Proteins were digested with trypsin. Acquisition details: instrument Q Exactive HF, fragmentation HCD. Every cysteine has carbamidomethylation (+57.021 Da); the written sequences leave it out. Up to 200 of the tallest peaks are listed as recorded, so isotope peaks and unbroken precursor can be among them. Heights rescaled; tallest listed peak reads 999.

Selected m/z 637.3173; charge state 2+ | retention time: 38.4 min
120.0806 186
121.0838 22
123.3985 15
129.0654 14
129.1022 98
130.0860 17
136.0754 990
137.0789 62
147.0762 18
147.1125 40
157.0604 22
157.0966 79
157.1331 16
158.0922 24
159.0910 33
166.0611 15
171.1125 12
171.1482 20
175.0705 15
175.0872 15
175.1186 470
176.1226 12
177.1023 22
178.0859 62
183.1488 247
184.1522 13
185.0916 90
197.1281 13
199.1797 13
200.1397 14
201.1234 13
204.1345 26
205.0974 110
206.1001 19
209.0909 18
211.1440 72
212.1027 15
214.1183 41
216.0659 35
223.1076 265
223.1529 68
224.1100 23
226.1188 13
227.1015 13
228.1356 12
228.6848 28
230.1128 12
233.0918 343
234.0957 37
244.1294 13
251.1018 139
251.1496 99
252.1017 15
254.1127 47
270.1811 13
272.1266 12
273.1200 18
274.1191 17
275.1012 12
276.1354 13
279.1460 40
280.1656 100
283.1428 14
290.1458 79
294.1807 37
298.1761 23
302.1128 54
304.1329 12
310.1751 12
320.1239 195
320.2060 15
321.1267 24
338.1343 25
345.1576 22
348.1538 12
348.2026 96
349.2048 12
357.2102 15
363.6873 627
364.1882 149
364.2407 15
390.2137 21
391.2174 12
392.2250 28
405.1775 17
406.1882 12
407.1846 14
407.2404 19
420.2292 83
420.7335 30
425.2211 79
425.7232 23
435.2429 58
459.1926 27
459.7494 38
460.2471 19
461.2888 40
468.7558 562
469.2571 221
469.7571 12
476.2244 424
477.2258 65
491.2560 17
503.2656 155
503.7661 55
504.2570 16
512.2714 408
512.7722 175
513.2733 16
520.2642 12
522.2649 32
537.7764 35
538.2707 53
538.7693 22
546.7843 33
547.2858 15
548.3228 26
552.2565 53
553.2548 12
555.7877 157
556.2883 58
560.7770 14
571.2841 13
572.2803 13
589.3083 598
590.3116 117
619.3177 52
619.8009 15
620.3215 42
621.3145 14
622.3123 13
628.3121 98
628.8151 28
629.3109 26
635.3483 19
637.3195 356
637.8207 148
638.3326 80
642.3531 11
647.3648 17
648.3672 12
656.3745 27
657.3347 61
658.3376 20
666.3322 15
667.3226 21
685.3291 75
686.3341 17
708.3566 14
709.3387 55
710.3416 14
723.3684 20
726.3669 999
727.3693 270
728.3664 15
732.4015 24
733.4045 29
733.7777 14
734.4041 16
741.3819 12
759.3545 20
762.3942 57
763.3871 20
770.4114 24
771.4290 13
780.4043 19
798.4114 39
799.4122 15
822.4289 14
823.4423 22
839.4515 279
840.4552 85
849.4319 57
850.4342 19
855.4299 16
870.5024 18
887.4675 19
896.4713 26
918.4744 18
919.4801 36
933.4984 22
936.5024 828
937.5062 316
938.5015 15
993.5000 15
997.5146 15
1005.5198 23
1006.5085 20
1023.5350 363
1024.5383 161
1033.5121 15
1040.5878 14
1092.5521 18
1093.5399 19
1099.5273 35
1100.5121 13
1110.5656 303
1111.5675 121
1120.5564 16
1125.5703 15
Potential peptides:
1) YSSPIHIWDR, probability 0.99
PTMs: none
Error: -4.0 ppm
Intensity explained: 83%
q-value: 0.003
Neutral mass: 1272.620 Da
Termini: one end was not made by the enzyme
Residues the ladder does not order: none
Matched peaks:
immonium Y: 136.0754
immonium Y 13C: 137.0789
internal SS-CO: 147.0762
internal SS-H2O: 157.0604
internal SP-CO: 157.0966
y1-NH3: 158.0922
immonium W: 159.0910
internal SS: 175.0705
y1: 175.1186
y1 13C: 176.1226
internal PI-CO: 183.1488
internal PI-CO 13C: 184.1522
internal SP: 185.0916
internal PI: 211.1440
a2: 223.1076
internal IH-CO: 223.1529
a2 13C: 224.1100
b2-H2O: 233.0918
b2-H2O 13C: 234.0957
b2: 251.1018
internal IH: 251.1496
y2-NH3: 273.1200
internal WD-CO: 274.1191
internal SPI-H2O: 280.1656
y2: 290.1458
internal SPI: 298.1761
internal WD: 302.1128
b3-H2O: 320.1239
b3-H2O 13C: 321.1267
b3: 338.1343
internal PIH: 348.2026
internal PIH 13C: 349.2048
y5++: 363.6873
y5++ 13C: 364.1882
y6++: 420.2292
y6++ 13C: 420.7335
y7-H2O++: 459.7494
y7-H2O++ 13C: 460.2471
internal PIHI: 461.2888
y7++: 468.7558
y7++ 13C: 469.2571
y7++ 13C2: 469.7571
y3: 476.2244
y3 13C: 477.2258
y8-H2O++: 503.2656
y8-H2O++ 13C: 503.7661
y8++: 512.2714
y8++ 13C: 512.7722
y8++ 13C2: 513.2733
y9-H2O++: 546.7843
y9-H2O++ 13C: 547.2858
internal HIWD: 552.2565
internal HIWD 13C: 553.2548
y9++: 555.7877
y9++ 13C: 556.2883
y4-NH3: 572.2803
y4: 589.3083
y4 13C: 590.3116
p-H2O++: 628.3121
p-H2O++ 13C: 628.8151
p-H2O++ 13C2: 629.3109
p++: 637.3195
p++ 13C: 637.8207
internal PIHIW: 647.3648
internal PIHIW 13C: 648.3672
a6: 657.3347
a6 13C: 658.3376
b6-H2O: 667.3226
b6: 685.3291
b6 13C: 686.3341
y5-H2O: 708.3566
y5-NH3: 709.3387
y5-NH3 13C: 710.3416
y5: 726.3669
y5 13C: 727.3693
y5 13C2: 728.3664
internal PIHIWD: 762.3942
b7-H2O: 780.4043
b7: 798.4114
b7 13C: 799.4122
y6-NH3: 822.4289
y6: 839.4515
y6 13C: 840.4552
y7-NH3: 919.4801
y7: 936.5024
y7 13C: 937.5062
y7 13C2: 938.5015
y8-H2O: 1005.5198
y8-NH3: 1006.5085
y8: 1023.5350
y8 13C: 1024.5383
y9-H2O: 1092.5521
y9-NH3: 1093.5399
b9: 1099.5273
y9: 1110.5656
y9 13C: 1111.5675